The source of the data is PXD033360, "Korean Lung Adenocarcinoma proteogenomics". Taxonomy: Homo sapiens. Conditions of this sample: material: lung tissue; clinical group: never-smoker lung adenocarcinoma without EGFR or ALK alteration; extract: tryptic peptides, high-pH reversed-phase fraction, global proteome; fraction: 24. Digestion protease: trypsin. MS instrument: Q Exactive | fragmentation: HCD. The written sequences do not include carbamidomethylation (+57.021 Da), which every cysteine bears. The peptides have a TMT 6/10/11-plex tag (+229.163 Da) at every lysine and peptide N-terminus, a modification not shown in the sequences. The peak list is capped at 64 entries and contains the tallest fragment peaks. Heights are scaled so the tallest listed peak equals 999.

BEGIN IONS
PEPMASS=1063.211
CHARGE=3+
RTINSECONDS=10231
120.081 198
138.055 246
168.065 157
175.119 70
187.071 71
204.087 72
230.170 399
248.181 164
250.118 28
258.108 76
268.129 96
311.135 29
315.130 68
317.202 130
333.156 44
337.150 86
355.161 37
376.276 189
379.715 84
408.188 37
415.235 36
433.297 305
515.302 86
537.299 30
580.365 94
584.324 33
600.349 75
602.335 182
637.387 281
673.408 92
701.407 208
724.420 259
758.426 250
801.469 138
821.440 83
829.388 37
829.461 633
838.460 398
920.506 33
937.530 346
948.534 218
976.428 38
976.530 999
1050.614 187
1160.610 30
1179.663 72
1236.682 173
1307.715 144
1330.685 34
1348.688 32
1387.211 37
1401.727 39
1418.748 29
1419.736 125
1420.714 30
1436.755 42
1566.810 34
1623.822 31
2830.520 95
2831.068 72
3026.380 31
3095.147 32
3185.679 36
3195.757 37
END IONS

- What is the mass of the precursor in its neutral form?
  3186.611 Da; that is (m/z − 1.00728) times 3.

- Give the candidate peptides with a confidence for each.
  1) SPTSVGAFPSTSAFGQEAGEIVNSGFGK - very strong, 99%

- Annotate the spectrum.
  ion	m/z
y1	376.28
y2	433.30
y3	580.37
y4	637.39
y5	724.42
y6	838.46
y7	937.53
y8	1050.61
y9	1179.66
y10	1236.68
y11	1307.72
y12	1436.76
b1	317.20
b3	515.30
b4	602.34
b5	701.41
b6	758.43
b7	829.46
b8	976.53
b10	1160.61
b12	1348.69
b13	1419.74
b14	1566.81
b15	1623.82
y6-NH3	821.44
y7-NH3	920.51
y12-H2O	1418.75
b4-H2O	584.32
b12-H2O	1330.69
b13-H2O	1401.73
a5	673.41
a7	801.47
a8	948.53
int(GE)	187.07
int(QE)	258.11
int(GQE)	315.13
int(FGQ)	333.16
immonium F	120.08
intact tag	230.17

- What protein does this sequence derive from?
  Germinal-center associated nuclear protein (MCM3AP, O60318), residues 114 to 141.

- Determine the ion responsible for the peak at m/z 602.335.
  At m/z 602.335: b4, corresponding to the first 4 residues (SPTS), charge 1+.

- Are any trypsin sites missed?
  No site was missed.

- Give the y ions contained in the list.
  y1, y2, y3, y4, y5, y6, y7, y8, y9, y10, y11 and y12.